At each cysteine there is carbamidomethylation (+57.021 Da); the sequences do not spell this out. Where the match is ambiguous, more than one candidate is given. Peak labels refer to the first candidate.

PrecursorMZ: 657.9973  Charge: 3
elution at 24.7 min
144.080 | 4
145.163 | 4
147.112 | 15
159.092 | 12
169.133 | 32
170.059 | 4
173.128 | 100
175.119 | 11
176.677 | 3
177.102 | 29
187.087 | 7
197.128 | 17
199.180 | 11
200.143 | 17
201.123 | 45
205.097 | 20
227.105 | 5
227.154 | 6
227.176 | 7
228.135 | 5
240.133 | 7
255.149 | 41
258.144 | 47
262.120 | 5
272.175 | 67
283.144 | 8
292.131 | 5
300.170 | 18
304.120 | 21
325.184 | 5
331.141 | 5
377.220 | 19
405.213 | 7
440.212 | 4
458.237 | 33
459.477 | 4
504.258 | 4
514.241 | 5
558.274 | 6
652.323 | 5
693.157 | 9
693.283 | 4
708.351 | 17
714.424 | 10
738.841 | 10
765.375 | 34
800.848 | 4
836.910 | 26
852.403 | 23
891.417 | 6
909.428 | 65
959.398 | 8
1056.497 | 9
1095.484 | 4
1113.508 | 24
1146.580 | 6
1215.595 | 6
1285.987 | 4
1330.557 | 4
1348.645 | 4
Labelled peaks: y1 at 175.119, y4 at 458.237, y6 at 714.424, y10 at 1146.580, y12 at 1348.645, y13²⁺ at 738.841, y15²⁺ at 836.910, y15³⁺ at 558.274, b2 at 300.170, y11-H2O at 1215.595, a2 at 272.175, precursor-NH3³⁺ at 652.323, internal PVQ at 325.184, internal PVQD at 440.212, Imm-W at 159.092
Peptide: WLPVQDSSTEDKKPGER
Assignment confidence: very likely
Precursor error: +0.2 ppm | Explained intensity: 24% | Order not fixed by the main ion series: W1-L2, P3-V4, D6-S7, S8-D11, P14-E16

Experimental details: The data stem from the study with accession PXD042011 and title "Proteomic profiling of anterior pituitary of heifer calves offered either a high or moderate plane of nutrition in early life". Derived from Bos taurus. Sample conditions: material: anterior pituitary; time: 21 weeks of age. Protease used: trypsin. Recorded with HCD fragmentation (instrument: Q Exactive HF).